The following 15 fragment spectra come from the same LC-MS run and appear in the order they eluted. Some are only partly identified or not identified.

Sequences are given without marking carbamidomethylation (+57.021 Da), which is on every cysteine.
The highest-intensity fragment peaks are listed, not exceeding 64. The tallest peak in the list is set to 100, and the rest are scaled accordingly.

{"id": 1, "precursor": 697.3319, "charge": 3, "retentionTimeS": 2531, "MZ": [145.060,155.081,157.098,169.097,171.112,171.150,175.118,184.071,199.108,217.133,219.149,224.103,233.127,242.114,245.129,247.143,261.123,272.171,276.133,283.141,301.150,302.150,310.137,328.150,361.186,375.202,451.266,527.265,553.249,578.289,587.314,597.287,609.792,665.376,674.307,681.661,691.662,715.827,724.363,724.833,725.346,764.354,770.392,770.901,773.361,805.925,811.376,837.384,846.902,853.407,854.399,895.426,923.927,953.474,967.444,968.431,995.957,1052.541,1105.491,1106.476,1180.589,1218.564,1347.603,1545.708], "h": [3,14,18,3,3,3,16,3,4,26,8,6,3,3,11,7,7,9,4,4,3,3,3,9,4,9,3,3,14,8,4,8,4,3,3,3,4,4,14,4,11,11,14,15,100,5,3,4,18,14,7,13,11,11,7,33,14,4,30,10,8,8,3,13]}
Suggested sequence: VGSGPFPTELHDESGEYLR
Assignment confidence: near certain
Monoisotopic mass: 2088.9752 Da | Neutral mass: 2088.974 Da
Ion assignments: int. GS (145.060) | int. GP (155.081) | b2 (157.098) | int. PT-CO (171.112) | y1 (175.118) | int. PT (199.108) | int. PF-CO (217.133) | int. SGP-H2O (224.103) | int. SGP (242.114) | int. PF (245.129) | b4-H2O (283.141) | b4 (301.150) | int. GPF (302.150) | int. PTE-H2O (310.137) | int. PTE (328.150) | y3 (451.266) | b6-H2O (527.265) | y9++ (553.249) | int. PTELH (578.289) | y10++ (609.792) | y11++ (674.307) | p-NH3+++ (691.662) | y12-H2O++ (715.827) | y6 (724.363) | y12++ (724.833) | y13-H2O++ (764.354) | y13++ (773.361) | b16-H2O++ (811.376) | y14++ (846.902) | y7 (853.407) | b9-H2O (854.399) | y15++ (895.426) | y16++ (923.927) | y17++ (967.444) | y8 (968.431) | y18++ (995.957) | y9 (1105.491) | y10 (1218.564) | y11 (1347.603) | y13 (1545.708)

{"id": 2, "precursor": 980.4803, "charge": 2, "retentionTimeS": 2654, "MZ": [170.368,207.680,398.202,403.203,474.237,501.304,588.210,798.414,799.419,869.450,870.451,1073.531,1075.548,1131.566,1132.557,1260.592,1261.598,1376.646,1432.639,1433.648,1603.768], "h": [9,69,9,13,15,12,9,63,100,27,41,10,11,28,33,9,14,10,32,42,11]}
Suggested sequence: GLSTGLGDEGGFAPNLANNR
Assignment confidence: very likely
Monoisotopic mass: 1958.9446 Da | Neutral mass: 1958.946 Da
Ion assignments: b5-H2O (398.202) | y3 (403.203) | y4 (474.237) | y7 (798.414) | y8 (869.450) | y10 (1073.531)

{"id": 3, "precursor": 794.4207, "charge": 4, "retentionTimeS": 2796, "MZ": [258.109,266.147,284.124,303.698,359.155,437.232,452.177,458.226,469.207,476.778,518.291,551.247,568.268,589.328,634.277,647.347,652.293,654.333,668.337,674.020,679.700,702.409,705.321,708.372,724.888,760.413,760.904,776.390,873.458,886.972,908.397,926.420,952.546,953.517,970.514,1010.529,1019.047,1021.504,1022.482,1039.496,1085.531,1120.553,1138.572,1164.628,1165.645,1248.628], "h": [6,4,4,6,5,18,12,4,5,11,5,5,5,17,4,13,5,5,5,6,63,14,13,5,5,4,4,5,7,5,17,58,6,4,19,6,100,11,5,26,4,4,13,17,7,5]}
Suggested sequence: QGPGEVTAADIVPPAGVTVHNPDLHIASLNGK
Assignment confidence: very likely
Monoisotopic mass: 3173.6469 Da | Neutral mass: 3173.654 Da
Ion assignments: int. AAD (258.109) | int. PPA (266.147) | int. PGE (284.124) | int. TAAD (359.155) | b5-NH3 (452.177) | b5 (469.207) | y9++ (476.778) | y5 (518.291) | b6-NH3 (551.247) | b6 (568.268) | y6 (589.328) | y19+++ (647.347) | b7-NH3 (652.293) | y20+++ (679.700) | y7 (702.409) | y13++ (708.372) | b10-H2O (908.397) | b10 (926.420) | y9 (952.546) | y19++ (970.514) | y20-NH3++ (1010.529) | y20++ (1019.047) | b11-H2O (1021.504) | b11-NH3 (1022.482) | b11 (1039.496) | b12-H2O (1120.553) | b12 (1138.572) | y11 (1164.628)

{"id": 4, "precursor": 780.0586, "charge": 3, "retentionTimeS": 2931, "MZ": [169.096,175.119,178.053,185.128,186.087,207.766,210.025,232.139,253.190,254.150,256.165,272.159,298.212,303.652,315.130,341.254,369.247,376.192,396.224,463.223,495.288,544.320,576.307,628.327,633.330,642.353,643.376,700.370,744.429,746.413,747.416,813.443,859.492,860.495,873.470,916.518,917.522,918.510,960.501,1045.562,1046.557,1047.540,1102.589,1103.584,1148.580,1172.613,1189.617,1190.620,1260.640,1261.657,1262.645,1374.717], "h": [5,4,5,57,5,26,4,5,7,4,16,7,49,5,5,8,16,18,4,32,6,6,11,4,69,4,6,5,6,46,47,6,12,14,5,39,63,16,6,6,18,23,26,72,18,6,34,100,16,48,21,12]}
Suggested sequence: ANEFAYPAINVTSSETVNAAIR
Assignment confidence: very likely
Monoisotopic mass: 2337.1601 Da | Neutral mass: 2337.154 Da
Ion assignments: y1 (175.119) | b2 (186.087) | b3 (315.130) | y5 (544.320) | y6 (643.376) | y7 (744.429) | y16-NH3++ (813.443) | y8 (873.470) | y9 (960.501) | y10 (1047.540) | y11 (1148.580)
Likely interfering peptide: LALASGEGLLGLSGSGR (2+, m/z 779.43): b2 (185.128) | y2 (232.139) | b3 (298.212) | b4 (369.247) | y4 (376.192) | y5 (463.223) | y6 (576.307) | y7 (633.330) | y8 (746.413) | y9 (859.492) | y10 (916.518) | y11 (1045.562) | y13 (1189.617) | y14 (1260.640)

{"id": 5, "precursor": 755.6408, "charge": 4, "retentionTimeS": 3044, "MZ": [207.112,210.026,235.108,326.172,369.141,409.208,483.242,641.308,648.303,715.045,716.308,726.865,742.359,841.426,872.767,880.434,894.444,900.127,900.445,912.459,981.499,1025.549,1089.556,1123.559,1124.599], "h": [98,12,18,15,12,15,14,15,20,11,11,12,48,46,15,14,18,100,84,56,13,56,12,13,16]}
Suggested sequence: AYSGADLLHGPVAAVDGETAVLAVTSAGHGGR
Assignment confidence: very likely
Monoisotopic mass: 3018.5159 Da | Neutral mass: 3018.534 Da
Ion assignments: a2 (207.112) | b2 (235.108) | y5 (483.242) | y7 (641.308) | y8 (742.359) | y9 (841.426) | y10-H2O (894.444) | y29+++ (900.127) | y10 (912.459) | y11 (1025.549) | y12 (1124.599)

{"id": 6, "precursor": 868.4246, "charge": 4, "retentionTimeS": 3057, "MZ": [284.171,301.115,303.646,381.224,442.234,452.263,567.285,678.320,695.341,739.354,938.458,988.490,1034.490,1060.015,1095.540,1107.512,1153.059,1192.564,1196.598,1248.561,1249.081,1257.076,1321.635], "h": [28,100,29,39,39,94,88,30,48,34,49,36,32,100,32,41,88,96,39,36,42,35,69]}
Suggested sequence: VLNDAFGIEQGLM[Oxidation]TTVHAYTQDQNLQDAPHK
Assignment confidence: very likely
Monoisotopic mass: 3469.6572 Da | Neutral mass: 3469.669 Da
Ion assignments: y2 (284.171) | int. NDA (301.115) | y3 (381.224) | b4 (442.234) | y4 (452.263) | y5 (567.285) | y6-NH3 (678.320) | y6 (695.341) | y19++ (1107.512) | y21++ (1192.564)

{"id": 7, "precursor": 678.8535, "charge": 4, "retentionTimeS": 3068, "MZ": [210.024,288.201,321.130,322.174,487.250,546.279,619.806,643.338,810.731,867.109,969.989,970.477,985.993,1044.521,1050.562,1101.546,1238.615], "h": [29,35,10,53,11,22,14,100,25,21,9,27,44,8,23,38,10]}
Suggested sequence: LGLDAGSKPFELVFHGGSGSLPEEIR
Assignment confidence: very likely
Monoisotopic mass: 2711.3919 Da | Neutral mass: 2711.385 Da
Ion assignments: y2 (288.201) | y5++ (322.174) | int. PFEL (487.250) | y4 (546.279) | y12++ (619.806) | y5 (643.338) | y25+++ (867.109) | b20-H2O++ (969.989) | y9-NH3 (970.477) | y18++ (985.993) | y10 (1044.521) | y11 (1101.546) | y12 (1238.615)

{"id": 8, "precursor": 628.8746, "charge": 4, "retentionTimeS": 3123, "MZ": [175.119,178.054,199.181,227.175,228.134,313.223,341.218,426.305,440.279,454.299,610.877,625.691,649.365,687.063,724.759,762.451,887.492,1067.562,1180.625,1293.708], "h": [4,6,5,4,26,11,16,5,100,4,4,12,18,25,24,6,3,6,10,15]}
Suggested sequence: GGIILIAATNRPDILDPALLRPGR
Assignment confidence: very likely
Monoisotopic mass: 2511.4649 Da | Neutral mass: 2511.469 Da
Ion assignments: y1 (175.119) | int. II-CO (199.181) | int. II (227.175) | b3 (228.134) | a4 (313.223) | b4 (341.218) | a5 (426.305) | y8++ (440.279) | b5 (454.299) | y11++ (610.877) | y17+++ (625.691) | y18+++ (649.365) | y19+++ (687.063) | y20+++ (724.759) | y21+++ (762.451)

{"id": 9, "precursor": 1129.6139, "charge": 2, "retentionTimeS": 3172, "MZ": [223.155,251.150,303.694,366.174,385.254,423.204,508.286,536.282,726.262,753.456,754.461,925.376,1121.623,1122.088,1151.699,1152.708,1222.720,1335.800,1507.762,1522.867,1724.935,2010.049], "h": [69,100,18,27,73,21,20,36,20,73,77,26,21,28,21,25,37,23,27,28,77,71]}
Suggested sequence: HLDGISDADIAGLNIPTGIPLR
Assignment confidence: very likely
Monoisotopic mass: 2257.2066 Da | Neutral mass: 2257.213 Da
Ion assignments: a2 (223.155) | b2 (251.150) | b3 (366.174) | y3 (385.254) | b4 (423.204) | a5 (508.286) | b5 (536.282) | y7 (753.456)

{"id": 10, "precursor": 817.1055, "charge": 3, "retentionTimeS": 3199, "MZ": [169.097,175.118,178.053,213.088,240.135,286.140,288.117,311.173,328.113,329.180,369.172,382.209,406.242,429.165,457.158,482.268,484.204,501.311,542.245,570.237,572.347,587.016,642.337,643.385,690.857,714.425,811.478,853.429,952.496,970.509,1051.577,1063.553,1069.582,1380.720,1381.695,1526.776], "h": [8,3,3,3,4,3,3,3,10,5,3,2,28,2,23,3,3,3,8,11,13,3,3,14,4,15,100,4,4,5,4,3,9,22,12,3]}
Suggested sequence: ASEIGLATQVVPDDELPAAAAALAR
Assignment confidence: very likely
Monoisotopic mass: 2448.2860 Da | Neutral mass: 2448.295 Da
Ion assignments: int. PA (169.097) | y1 (175.118) | int. PD (213.088) | int. PAA (240.135) | b3 (288.117) | int. PDD (328.113) | int. TQV (329.180) | int. PAAAA (382.209) | y9++ (406.242) | y5 (501.311) | int. PDDEL (570.237) | y6 (572.347) | b7 (642.337) | y7 (643.385) | y14++ (690.857) | y8 (714.425) | y9 (811.478) | b9-H2O (853.429) | b10-H2O (952.496) | b10 (970.509) | b11-H2O (1051.577) | b11 (1069.582) | y14 (1380.720)

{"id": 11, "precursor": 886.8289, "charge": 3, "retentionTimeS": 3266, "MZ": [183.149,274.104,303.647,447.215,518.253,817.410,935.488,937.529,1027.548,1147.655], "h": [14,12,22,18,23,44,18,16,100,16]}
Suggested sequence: TDGAILRPLPLQEGGLPLWIAGGGEK
Assignment confidence: toss-up
Neutral mass: 2657.465 Da
Ion assignments: b3 (274.104) | y5 (447.215) | y6 (518.253) | y8 (817.410) | b9 (937.529) | y10 (1027.548)

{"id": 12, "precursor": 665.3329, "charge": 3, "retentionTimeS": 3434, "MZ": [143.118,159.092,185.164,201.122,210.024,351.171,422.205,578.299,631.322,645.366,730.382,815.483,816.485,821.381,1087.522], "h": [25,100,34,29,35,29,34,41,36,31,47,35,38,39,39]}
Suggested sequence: FGLGAGQVISGWDQGVAGM[Oxidation]K
Assignment confidence: very likely
Monoisotopic mass: 1992.9727 Da | Neutral mass: 1992.977 Da
Ion assignments: immonium W (159.092) | int. IS (201.122) | y3 (351.171) | y4 (422.205) | y6 (578.299) | b7 (631.322) | b8 (730.382) | y8 (821.381) | y11-CH4SO (1087.522)

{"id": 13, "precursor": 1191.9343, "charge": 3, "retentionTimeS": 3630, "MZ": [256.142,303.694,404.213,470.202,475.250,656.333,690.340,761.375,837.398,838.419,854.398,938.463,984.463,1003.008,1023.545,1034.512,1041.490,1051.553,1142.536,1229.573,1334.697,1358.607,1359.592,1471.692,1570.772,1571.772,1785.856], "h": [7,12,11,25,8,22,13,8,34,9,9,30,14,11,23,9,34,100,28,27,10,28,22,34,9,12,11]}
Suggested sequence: ALAERDPANLPWGELGVDVVLESTGFFTNADAAK
Assignment confidence: very likely
Monoisotopic mass: 3572.7787 Da | Neutral mass: 3572.781 Da
Ion assignments: y4 (404.213) | int. PWGE (470.202) | y5 (475.250) | b6 (656.333) | y7 (690.340) | y8 (837.398) | b9 (938.463) | y9 (984.463) | a10 (1023.545) | b10-NH3 (1034.512) | y10 (1041.490) | b10 (1051.553) | y11 (1142.536) | y12 (1229.573) | b12 (1334.697) | y13 (1358.607) | y14 (1471.692) | y15 (1570.772) | y15 iso1 (1571.772)

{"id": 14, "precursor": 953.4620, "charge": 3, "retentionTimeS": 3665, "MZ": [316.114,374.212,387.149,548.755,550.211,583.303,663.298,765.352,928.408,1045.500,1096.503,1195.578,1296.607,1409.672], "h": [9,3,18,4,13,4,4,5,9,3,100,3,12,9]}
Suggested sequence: DAEAYLGETITDAVITVPAYFEDAQR
Assignment confidence: very likely
Monoisotopic mass: 2857.3658 Da | Neutral mass: 2857.364 Da
Ion assignments: b3 (316.114) | y3 (374.212) | b4 (387.149) | y9++ (548.755) | b5 (550.211) | b6 (663.298) | y6 (765.352) | y7 (928.408) | y9 (1096.503) | y10 (1195.578) | y11 (1296.607)

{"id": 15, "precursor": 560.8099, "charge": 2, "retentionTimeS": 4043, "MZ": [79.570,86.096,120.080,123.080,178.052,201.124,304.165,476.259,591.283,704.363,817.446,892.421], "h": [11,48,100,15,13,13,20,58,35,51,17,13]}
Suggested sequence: VGFLLDGFPR
Assignment confidence: very likely
Monoisotopic mass: 1119.6077 Da | Neutral mass: 1119.605 Da
Ion assignments: immonium L/I (86.096) | immonium F (120.080) | b3 (304.165) | y4 (476.259) | y5 (591.283) | y6 (704.363) | y7 (817.446)

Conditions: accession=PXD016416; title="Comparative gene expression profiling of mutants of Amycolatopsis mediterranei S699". Species of origin: Amycolatopsis mediterranei S699. Cells lysed in SDS/DTT buffer with heat-freeze cycles and bead beating, acetone/TCA precipitation, trypsin digestion (in-solution or in-gel), nanoLC C18 reversed-phase with data-dependent MS/MS on an Orbitrap. Enzyme used for proteolysis: trypsin. Mass spectrometer: Q Exactive.